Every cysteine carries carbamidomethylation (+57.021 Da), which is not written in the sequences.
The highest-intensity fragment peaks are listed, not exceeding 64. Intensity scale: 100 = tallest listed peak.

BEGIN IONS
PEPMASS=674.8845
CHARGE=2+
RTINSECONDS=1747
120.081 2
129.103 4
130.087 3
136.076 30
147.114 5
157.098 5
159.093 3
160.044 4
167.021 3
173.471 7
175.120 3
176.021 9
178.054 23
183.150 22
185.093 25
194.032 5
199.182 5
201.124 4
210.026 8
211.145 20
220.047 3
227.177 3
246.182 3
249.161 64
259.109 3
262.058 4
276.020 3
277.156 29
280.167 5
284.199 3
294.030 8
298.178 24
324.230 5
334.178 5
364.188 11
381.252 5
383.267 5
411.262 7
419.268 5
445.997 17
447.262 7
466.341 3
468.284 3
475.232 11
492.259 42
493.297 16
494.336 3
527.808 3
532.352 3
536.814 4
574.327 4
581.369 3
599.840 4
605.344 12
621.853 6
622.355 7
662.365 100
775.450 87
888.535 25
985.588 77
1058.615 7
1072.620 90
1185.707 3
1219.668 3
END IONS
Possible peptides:
- YISPIIGLPGYR (confidence 99%)
Modifications: none; Monoisotopic mass: 1347.7551 Da; Precursor mass error: -0.5 ppm; Explained intensity: 81%; Cleavages seen: 9 of 11; Neutral mass: 1347.754 Da
Peak annotations: y6 662.365; y10 1072.620; y7 775.450; y9 985.588; a2 249.161; y4 492.259; imm. Y 136.076; b2 277.156; internal SP 185.093; y8 888.535; internal ISP 298.178; internal PI-CO 183.150; internal PI 211.145; y9++ 493.297; y5 605.344; y4-NH3 475.232; b3 364.188; internal ISPI 411.262; internal SP-CO 157.098; internal PII 324.230; internal PIIG 381.252; internal ISP-H2O 280.167; internal II-CO 199.182; y10++ 536.814; internal IS 201.124; b5 574.327; internal II 227.177; y1 175.120; internal PIIGL 494.336; y11 1185.707; y10-H2O++ 527.808; internal IIG 284.199

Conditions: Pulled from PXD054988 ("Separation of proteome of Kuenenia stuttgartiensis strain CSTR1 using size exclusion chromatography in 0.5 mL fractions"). The sample is from Candidatus Kuenenia stuttgartensis. Conditions of this sample: run type: fraction series; strain: CSTR1; material: cell extract; extract: size exclusion fraction F4 (0.5 mL); fraction: F4. The protein sample was treated with trypsin for digestion. Data were collected with HCD fragmentation on Orbitrap Fusion.